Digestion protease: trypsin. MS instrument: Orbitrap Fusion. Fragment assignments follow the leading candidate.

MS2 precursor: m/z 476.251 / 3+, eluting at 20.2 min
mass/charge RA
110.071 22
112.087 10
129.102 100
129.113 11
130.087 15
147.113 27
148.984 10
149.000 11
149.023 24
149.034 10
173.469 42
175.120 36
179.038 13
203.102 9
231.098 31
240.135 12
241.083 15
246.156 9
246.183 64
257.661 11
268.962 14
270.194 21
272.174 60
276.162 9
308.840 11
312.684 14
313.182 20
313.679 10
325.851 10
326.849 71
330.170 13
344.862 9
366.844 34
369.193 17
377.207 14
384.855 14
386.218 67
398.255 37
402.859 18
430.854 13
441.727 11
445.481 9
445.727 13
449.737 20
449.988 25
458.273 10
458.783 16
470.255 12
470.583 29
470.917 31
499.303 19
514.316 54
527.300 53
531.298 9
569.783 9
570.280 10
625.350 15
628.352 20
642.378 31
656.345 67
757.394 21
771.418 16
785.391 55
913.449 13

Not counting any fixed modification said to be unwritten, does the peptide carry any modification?
None.

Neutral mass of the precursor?
1425.731 Da; that is (m/z − 1.00728) times 3.

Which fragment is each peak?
{"y1": 175.12, "y2": 272.17, "y3": 386.22, "y4": 514.32, "y4++": 257.66, "y5": 642.38, "y6": 771.42, "b2": 270.19, "b3": 398.26, "b4": 527.30, "b5": 656.35, "b6": 785.39, "b7": 913.45, "y3-NH3": 369.19, "y5-NH3": 625.35, "y5-NH3++": 313.18, "y6-H2O++": 377.21, "y7-H2O++": 441.73, "y9-H2O++": 570.28, "b9-NH3++": 569.78, "a1": 129.11, "a4": 499.30, "a5": 628.35, "a6": 757.39, "precursor-H2O+++": 470.26, "precursor-NH3+++": 470.58, "imm(R-NH3)": 112.09, "precursor-NH3+++ M+1": 470.92}

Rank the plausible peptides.
RLQEEEQKNPR
Match confidence: 99%
Other contenders: none